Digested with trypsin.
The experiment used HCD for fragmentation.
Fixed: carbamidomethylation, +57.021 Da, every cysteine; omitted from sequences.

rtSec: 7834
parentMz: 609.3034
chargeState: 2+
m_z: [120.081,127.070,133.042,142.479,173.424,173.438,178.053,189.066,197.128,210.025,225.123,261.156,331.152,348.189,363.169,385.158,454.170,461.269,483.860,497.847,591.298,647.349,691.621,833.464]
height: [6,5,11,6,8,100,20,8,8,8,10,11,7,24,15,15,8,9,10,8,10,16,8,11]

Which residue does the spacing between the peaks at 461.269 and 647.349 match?
Subtraction gives 186.080, which matches the residue mass of tryptophan (W) (186.079).

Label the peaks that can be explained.
- y2 +NK, 261.16
- y3 +S, 348.19
- y4 +I, 461.27
- y5 +W, 647.35
- y7 +SV, 833.46
- b2 +[Gln->pyro-Glu]-QL, 225.12
- b3 +C, 385.16
- b4-H2O, 454.17
- a2, 197.13
- imm. C(cam), 133.04

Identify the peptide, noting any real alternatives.
[Gln->pyro-Glu]-QLCSVWISNK 0.99